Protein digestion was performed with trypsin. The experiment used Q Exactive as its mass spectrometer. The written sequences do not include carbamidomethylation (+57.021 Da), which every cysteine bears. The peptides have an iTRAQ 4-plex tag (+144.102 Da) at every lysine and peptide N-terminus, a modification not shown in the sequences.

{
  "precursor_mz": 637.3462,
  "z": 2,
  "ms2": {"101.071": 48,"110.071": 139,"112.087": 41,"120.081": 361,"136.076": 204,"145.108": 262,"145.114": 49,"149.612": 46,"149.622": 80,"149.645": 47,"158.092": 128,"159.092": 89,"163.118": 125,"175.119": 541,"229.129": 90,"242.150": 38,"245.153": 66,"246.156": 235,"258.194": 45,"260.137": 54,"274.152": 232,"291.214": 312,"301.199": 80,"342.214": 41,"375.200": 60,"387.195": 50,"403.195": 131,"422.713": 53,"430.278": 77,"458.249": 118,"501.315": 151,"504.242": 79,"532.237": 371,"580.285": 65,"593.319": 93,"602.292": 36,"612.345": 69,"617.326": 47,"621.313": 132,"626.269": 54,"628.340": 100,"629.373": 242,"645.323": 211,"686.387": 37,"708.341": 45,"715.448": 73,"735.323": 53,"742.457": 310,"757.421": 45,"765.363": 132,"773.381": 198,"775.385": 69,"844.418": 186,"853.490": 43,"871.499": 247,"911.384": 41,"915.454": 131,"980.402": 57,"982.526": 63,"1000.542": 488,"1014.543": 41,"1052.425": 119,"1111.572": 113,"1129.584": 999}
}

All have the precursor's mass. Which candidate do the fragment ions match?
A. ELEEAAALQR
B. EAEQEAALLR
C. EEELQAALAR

Best fit: C
Matched b and y ions per candidate: 5 for A, 4 for B and 15 for C.

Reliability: very high
Fragment ions:
175.119	y(1)+
246.156	y(2)+
430.278	y(4)+
501.315	y(5)+
629.373	y(6)+
742.457	y(7)+
871.499	y(8)+
1000.542	y(9)+
274.152	b(1)+
403.195	b(2)+
532.237	b(3)+
645.323	b(4)+
773.381	b(5)+
844.418	b(6)+
915.454	b(7)+
158.092	y(1)-NH3+
229.129	y(2)-NH3+
342.214	y(3)-NH3+
612.345	y(6)-NH3+
853.490	y(8)-H2O+
982.526	y(9)-H2O+
375.200	a(2)+
504.242	a(3)+
617.326	a(4)+
628.340	precursor-H2O++
242.150	internal-LQ
101.071	imm(Q)
112.087	imm(R-NH3)
145.108	cleaved tag